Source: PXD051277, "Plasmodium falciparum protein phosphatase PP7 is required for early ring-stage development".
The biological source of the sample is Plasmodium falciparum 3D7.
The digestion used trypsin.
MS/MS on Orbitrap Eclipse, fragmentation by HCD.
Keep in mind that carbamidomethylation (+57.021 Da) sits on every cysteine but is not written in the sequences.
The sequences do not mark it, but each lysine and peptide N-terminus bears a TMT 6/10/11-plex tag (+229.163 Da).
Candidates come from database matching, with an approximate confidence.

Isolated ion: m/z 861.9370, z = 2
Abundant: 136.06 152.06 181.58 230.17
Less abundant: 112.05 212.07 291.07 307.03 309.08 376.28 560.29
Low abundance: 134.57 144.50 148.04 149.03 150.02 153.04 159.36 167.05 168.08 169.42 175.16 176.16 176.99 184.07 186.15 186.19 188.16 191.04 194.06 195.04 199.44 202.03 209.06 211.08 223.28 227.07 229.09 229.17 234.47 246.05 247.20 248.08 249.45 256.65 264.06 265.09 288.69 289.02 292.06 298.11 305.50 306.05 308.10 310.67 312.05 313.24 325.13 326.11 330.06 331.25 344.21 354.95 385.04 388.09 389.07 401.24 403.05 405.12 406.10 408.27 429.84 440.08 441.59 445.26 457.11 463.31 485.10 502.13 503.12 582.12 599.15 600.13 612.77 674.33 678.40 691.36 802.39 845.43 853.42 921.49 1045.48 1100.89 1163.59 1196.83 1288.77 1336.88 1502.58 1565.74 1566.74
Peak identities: 376.28 (y1) | 463.31 (y2) | 678.40 (y4) | 921.49 (y6) | 1163.59 (y8) | 344.21 (b1) | 445.26 (b2) | 560.29 (b3) | 674.33 (b4) | 802.39 (b5) | 1045.48 (b7) | 853.42 (precursor-17^2) | 230.17 (whole tag)
Peptide call: NTDNQNENTSK
Reliability: highly likely, 90%
Modified residues: only the fixed ones; Chemical formula: C63[13C]8H117N19[15N]2O28; Monoisotopic mass: 1721.8586 Da; Error: +0.5 ppm; Intensity explained: 22%; Cleavages seen: 8 of 10; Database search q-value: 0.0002; Protein match: Endoplasmic reticulum chaperone GRP170 (PF3D7_1344200, C0H5H0); Protein positions: 863-873; Species: Plasmodium falciparum